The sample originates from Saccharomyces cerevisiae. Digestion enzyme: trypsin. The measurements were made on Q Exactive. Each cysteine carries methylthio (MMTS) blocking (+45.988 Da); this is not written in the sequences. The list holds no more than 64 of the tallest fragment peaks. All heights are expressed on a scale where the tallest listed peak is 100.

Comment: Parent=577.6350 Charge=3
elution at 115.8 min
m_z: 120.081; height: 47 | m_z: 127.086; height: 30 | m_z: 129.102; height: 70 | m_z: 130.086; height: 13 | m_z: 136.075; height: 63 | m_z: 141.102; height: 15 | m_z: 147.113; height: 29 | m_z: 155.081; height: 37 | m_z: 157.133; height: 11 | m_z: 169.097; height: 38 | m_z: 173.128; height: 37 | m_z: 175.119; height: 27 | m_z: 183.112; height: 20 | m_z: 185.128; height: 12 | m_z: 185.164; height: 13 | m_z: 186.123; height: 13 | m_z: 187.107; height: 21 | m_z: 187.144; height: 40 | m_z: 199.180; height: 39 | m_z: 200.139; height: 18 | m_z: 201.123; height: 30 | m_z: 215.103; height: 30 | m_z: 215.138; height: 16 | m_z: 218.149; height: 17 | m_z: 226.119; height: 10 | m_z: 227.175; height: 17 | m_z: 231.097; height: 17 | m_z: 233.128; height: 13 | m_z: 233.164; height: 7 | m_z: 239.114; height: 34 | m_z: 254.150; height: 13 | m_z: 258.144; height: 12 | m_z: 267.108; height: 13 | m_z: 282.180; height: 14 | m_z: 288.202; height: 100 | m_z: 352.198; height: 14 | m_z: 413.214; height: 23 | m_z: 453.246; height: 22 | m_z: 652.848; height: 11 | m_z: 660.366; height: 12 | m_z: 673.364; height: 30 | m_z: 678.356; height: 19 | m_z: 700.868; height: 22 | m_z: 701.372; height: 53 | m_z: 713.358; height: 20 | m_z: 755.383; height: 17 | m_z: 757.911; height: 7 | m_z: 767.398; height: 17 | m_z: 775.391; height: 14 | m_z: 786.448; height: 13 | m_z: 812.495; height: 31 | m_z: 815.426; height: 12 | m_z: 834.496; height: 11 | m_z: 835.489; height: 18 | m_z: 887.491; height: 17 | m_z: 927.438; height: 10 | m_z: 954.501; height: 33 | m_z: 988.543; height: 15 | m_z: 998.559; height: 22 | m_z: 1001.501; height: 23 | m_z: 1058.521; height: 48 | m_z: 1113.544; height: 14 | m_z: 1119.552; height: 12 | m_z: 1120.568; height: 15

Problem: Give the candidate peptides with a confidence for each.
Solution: THITPYMTIFLHEK - 99%

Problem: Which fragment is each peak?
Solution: immonium F 120.081; y1-H2O 129.102; y1-NH3 130.086; immonium Y 136.075; y1 147.113; b2 239.114; y2-H2O 258.144; b3 352.198; y3 413.214; b4 453.246; y5 673.364; b6 713.358; y6 786.448; y13^2 815.426; y7 887.491; b8-H2O 927.438; y8-NH3 1001.501; b9 1058.521

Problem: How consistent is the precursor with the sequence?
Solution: We calculate m/z 577.6360, so the error is -1.7 ppm.

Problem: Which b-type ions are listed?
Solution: b2, b3, b4, b6 and b9.

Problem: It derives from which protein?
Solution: Elongation factor 3A (YEF3, P16521), residues 385 to 398.

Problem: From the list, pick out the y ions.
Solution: y1, y3, y5, y6, y7 and y13.